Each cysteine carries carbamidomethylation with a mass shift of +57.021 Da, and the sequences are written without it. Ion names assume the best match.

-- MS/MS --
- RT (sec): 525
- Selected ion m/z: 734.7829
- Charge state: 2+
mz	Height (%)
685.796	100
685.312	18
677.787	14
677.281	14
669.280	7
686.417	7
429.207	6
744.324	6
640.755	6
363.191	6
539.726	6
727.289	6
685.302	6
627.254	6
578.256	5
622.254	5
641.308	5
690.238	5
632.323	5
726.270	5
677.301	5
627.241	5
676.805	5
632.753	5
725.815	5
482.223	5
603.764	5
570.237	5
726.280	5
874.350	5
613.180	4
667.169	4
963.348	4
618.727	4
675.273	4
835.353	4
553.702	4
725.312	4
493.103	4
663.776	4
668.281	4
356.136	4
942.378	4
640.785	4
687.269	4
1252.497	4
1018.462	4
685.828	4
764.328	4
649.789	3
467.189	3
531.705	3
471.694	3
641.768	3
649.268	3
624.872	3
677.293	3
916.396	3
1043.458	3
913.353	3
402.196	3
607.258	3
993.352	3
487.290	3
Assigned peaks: {"685.80": "precursor-H3PO4++", "429.21": "b4", "744.32": "y6", "363.19": "y3", "727.29": "y6-NH3", "578.26": "y10-H3PO4++", "726.27": "precursor-NH3++", "627.24": "y10++", "618.73": "y10-NH3++", "675.27": "y11-H2O++", "553.70": "b9++", "942.38": "y8-H3PO4", "764.33": "b7-H3PO4", "471.69": "y8-H3PO4++", "607.26": "y5"}
ID: TNNVS(+79.97)EHEDTDK
Estimated probability: 90%
Modified residues: phosphorylation on S5 | Calculated mass: 1467.5515 Da | Matched intensity: 41% | Cleavages seen: 5 of 11 | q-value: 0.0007 | Source protein: Coatomer subunit beta (COPB1, P53618) | Residues: 367-378 | Residues whose order the peaks leave open: T1-N2, N3-V4, S5-E6, E8-D9, T10-K12

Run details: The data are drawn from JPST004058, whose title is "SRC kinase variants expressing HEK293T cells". Sample species: Homo sapiens. The sample: strain: HEK293T; material: cell lysate; extract: TiO2 phosphopeptide enrichment. Digest: trypsin.